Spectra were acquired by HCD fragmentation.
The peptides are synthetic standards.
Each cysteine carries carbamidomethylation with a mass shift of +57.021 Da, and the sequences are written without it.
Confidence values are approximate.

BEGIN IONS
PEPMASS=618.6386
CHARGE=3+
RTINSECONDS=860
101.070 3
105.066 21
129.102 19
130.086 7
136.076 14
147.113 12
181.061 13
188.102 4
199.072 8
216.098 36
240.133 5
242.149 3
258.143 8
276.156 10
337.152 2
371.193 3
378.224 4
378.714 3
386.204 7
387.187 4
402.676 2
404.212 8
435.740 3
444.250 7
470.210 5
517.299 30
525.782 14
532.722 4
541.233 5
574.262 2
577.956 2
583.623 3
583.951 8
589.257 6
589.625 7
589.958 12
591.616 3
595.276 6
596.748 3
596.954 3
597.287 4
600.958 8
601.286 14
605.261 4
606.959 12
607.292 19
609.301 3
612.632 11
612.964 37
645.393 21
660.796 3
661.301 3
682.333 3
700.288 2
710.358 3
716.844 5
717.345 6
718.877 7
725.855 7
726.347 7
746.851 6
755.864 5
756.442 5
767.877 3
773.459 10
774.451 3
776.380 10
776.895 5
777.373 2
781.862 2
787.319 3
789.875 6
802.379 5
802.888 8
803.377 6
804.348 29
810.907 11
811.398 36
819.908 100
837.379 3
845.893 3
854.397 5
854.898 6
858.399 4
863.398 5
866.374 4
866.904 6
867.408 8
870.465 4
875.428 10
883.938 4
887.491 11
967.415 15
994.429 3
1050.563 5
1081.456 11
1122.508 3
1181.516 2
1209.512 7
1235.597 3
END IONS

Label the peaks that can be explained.
147.113 -> y(1); 276.156 -> y(2); 404.212 -> y(3); 517.299 -> y(4); 645.393 -> y(5); 773.459 -> y(6); 887.491 -> y(7); 444.250 -> y(7) 2+; 1050.563 -> y(8); 525.782 -> y(8) 2+; 718.877 -> y(11) 2+; 819.908 -> y(13) 2+; 883.938 -> y(14) 2+; 589.625 -> y(14) 3+; 216.098 -> b(2); 574.262 -> b(5); 804.348 -> b(7); 402.676 -> b(7) 2+; 967.415 -> b(8); 1081.456 -> b(9); 541.233 -> b(9) 2+; 1209.512 -> b(10); 605.261 -> b(10) 2+; 725.855 -> b(12) 2+; 789.875 -> b(13) 2+; 854.397 -> b(14) 2+; 129.102 -> y(1)-H2O; 130.086 -> y(1)-NH3; 258.143 -> y(2)-H2O; 386.204 -> y(3)-H2O; 387.187 -> y(3)-NH3; 378.224 -> y(6)-H2O 2+; 378.714 -> y(6)-NH3 2+; 870.465 -> y(7)-NH3; 435.740 -> y(7)-NH3 2+; 710.358 -> y(11)-NH3 2+; 767.877 -> y(12)-NH3 2+; 810.907 -> y(13)-H2O 2+; 811.398 -> y(13)-NH3 2+; 875.428 -> y(14)-NH3 2+; 199.072 -> b(2)-NH3; 787.319 -> b(7)-NH3; 532.722 -> b(9)-NH3 2+; 596.748 -> b(10)-NH3 2+; 660.796 -> b(11)-NH3 2+; 716.844 -> b(12)-H2O 2+; 717.345 -> b(12)-NH3 2+; 845.893 -> b(14)-NH3 2+; 188.102 -> a(2); 1181.516 -> a(10); 612.632 -> precursor-H2O 3+; 612.964 -> precursor-NH3 3+; 242.149 -> LQ internal; 371.193 -> LQE internal; 101.070 -> imm(Q); 136.076 -> imm(Y); 589.958 -> y(14) 3+ 13C; 661.301 -> b(11)-NH3 2+ 13C; 854.898 -> b(14) 2+ 13C

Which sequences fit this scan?
SQSDRTEYNQKLQEK, 0.99